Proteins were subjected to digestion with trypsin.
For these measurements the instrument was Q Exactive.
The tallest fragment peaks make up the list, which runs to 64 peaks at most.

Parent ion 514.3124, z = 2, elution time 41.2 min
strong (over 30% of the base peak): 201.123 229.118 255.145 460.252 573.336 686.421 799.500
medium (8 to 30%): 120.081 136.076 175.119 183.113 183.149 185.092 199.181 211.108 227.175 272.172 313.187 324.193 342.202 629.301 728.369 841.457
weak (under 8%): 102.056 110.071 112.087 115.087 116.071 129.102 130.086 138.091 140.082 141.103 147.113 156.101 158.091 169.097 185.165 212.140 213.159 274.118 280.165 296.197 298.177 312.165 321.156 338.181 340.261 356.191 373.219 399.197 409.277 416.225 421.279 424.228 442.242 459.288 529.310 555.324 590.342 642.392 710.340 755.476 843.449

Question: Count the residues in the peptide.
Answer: 9 residues.

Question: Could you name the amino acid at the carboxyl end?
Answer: R (arginine).

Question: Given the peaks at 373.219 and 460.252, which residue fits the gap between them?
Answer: Difference 87.033, in line with serine (S) (residue mass 87.032).

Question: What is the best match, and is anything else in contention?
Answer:
#1 EVLIISTPR: 99%

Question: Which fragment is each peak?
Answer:
y1: 175.119
y2: 272.172
y3: 373.219
y4: 460.252
y5: 573.336
y6: 686.421
y7: 799.500
b2: 229.118
b3: 342.202
y1-NH3: 158.091
y2-NH3: 255.145
y3-NH3: 356.191
y4-H2O: 442.242
y5-H2O: 555.324
b2-H2O: 211.108
b3-H2O: 324.193
a1: 102.056
a2: 201.123
internal-VL-CO: 185.165
internal-LI-CO: 199.181
internal-VL: 213.159
internal-LI: 227.175
internal-LII: 340.261
imm. R-NH3: 112.087
Apparently also in the isolation window: SPIVGSFYR (2+), giving b2 185.092, b3 298.177, y2 338.181, y5 629.301, y6 728.369, y7 841.457